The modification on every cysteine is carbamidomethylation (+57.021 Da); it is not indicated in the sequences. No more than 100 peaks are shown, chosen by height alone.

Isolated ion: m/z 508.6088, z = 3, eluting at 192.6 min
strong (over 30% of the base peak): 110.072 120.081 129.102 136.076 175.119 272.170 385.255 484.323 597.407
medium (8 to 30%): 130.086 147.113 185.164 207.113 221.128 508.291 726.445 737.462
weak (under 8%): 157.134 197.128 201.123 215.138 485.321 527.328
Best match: FTTFETAELVLPR
Posterior probability: 0.99
Modified residues: none
Formula: C71H110N16O21
Calculated mass: 1522.8031 Da
Error: +0.9 ppm
Backbone bonds with an ion: 6 of 12
Protein: Transcriptional repressor NrdR (nrdR, Q88QI0)
Organism: Pseudomonas putida
Observed mass: 1522.805 Da
Residues the ladder does not order: F1-A7
What each peak is: Imm-F at 120.081, y(4) at 484.323, y(3) at 385.255, y(2) at 272.170, y(5) at 597.407, y(1) at 175.119, a(2) at 221.128, y(6) at 726.445

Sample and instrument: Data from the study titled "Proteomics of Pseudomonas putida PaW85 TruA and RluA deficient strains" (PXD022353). The sample was sourced from Pseudomonas putida KT2440. Recorded for this sample: strain: PaW85 (KT2440 isogenic); material: whole cells; genotype: wild type; medium: M9 glucose + casamino acids; time: mid-log phase. Protein cleavage by trypsin. The spectra were recorded on LTQ Orbitrap XL.